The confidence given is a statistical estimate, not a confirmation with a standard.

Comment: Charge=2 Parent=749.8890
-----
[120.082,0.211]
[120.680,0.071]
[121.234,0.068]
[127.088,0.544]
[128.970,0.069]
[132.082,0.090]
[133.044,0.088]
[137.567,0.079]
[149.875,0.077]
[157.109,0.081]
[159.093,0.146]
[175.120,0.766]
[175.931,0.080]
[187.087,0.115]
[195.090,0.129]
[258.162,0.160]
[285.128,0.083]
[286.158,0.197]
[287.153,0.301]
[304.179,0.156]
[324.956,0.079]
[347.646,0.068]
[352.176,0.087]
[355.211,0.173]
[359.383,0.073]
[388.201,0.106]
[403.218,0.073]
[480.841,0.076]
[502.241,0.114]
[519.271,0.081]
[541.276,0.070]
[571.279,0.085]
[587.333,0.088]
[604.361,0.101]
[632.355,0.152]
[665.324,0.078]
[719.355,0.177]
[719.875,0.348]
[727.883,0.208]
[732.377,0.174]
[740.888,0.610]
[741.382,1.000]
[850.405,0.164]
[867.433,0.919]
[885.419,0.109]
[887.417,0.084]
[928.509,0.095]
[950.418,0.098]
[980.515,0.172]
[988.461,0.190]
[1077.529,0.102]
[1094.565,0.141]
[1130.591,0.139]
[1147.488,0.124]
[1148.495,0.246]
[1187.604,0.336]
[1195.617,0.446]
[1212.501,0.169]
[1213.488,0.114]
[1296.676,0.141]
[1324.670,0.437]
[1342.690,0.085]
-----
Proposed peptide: FRTNLPAQAMGHR
Conf.: very strong
Modifications: none
Explained intensity: 60%
Bonds covered: 8 of 12
Protein match: Large ribosomal subunit protein eL33 (LOC113493012, A0A7E5VE68)
Position in protein: 137-149
Neutral mass: 1497.763 Da
Matched peaks:
m/z 120.082: imm(F)
m/z 157.109: y(1)-H2O
m/z 175.120: y(1)
m/z 195.090: internal GH
m/z 287.153: b(2)-NH3
m/z 304.179: b(2)
m/z 352.176: y(3)-NH3
m/z 388.201: b(3)-NH3
m/z 502.241: b(4)-NH3
m/z 519.271: b(4)
m/z 571.279: y(5)
m/z 604.361: a(5)
m/z 632.355: b(5)
m/z 740.888: p-H2O^2+
m/z 741.382: p-NH3^2+
m/z 850.405: y(8)-NH3
m/z 867.433: y(8)
m/z 928.509: b(8)
m/z 980.515: y(9)
m/z 1077.529: y(10)-NH3
m/z 1094.565: y(10)
m/z 1130.591: b(10)
m/z 1187.604: b(11)
m/z 1195.617: y(11)
m/z 1296.676: a(12)
m/z 1324.670: b(12)

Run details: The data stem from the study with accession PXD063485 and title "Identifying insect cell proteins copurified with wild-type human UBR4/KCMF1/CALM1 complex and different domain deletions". Sample origin: Trichoplusia ni. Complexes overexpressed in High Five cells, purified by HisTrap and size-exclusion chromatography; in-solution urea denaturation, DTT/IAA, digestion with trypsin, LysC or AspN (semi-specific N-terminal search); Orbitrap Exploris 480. Sample details: strain: High Five cells; material: purified recombinant human UBR4/KCMF1/CALM1 complex with copurified insect proteins; extract: HisTrap affinity and size-exclusion purification. Protease used: trypsin. MS2 spectra: HCD, acquired on Orbitrap Exploris 480.